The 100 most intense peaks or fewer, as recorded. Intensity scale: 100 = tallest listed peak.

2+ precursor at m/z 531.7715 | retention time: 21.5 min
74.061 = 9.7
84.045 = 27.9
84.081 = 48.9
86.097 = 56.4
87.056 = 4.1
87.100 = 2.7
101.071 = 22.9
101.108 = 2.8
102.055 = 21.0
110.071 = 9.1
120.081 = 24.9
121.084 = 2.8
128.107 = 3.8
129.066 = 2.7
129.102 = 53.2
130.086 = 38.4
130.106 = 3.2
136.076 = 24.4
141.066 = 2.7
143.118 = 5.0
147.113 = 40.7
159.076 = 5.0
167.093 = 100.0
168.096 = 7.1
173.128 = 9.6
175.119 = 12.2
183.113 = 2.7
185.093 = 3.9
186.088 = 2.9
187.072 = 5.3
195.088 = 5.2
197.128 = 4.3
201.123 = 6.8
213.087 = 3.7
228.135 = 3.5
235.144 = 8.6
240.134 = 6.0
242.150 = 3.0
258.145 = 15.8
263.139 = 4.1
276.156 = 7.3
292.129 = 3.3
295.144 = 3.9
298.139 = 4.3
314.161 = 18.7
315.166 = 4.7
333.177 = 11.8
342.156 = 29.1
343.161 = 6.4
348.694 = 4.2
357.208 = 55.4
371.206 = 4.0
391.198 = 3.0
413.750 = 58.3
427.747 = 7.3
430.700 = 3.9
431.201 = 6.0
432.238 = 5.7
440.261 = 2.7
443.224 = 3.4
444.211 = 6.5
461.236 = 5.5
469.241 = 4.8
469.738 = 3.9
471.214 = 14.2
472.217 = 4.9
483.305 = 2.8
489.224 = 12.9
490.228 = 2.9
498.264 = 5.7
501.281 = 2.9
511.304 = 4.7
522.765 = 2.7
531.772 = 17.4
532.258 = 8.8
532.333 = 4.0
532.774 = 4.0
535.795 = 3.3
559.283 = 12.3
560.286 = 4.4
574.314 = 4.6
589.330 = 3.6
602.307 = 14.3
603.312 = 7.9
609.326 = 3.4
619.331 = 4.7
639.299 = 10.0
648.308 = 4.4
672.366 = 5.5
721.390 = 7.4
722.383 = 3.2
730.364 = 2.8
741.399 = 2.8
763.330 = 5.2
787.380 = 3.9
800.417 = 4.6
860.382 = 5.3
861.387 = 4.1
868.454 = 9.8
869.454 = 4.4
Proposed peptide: [+57.0215]-HFFLQGEK
How sure: 0.75
Alternatives: H[+57.0215]FFLQGEK, probability 0.15
These differ only in where the modification sits.
Protein: U3 small nucleolar RNA-associated protein 25 homolog (UTP25, Q68CQ4)
Location: 655-662
Species: Homo sapiens
Precursor neutral mass: 1061.528 Da
Fragment annotation under the best match:
147.113  y1
276.156  y2
333.177  y3
461.236  y4
574.314  y5
721.390  y6
868.454  y7
195.088  b1
342.156  b2
489.224  b3
602.307  b4
730.364  b5
787.380  b6
129.102  y1-H2O
130.086  y1-NH3
258.145  y2-H2O
315.166  y3-H2O
443.224  y4-H2O
444.211  y4-NH3
471.214  b3-H2O
167.093  a1
314.161  a2
522.765  precursor-H2O²⁺
531.772  precursor²⁺
159.076  internal-GE-CO
186.088  internal-QG
187.072  internal-GE
242.150  internal-LQ
295.144  internal-FF
84.045  imm(E-H2O)
84.081  imm(K-NH3)
86.097  imm(L/I)
101.071  imm(Q)
101.108  imm(K)
102.055  imm(E)
110.071  imm(H)
120.081  imm(F)
87.100  imm(L/I) iso1
121.084  imm(F) iso1
130.106  y1-H2O iso1
168.096  a1 iso1
343.161  b2 iso1
472.217  b3-H2O iso1
490.228  b3 iso1
603.312  b4 iso1
869.454  y7 iso1

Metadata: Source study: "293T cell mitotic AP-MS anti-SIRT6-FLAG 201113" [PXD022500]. The sample analysed here came from Homo sapiens. Sample conditions: strain: HEK293T; material: cells; treatment: paclitaxel (mitotic arrest); time: mitosis; medium: DMEM with 10% fetal bovine serum; extract: anti-FLAG immunoprecipitation, in-gel digest. The proteins underwent trypsin digestion. Mass spectrometer Q Exactive HF, fragmentation HCD.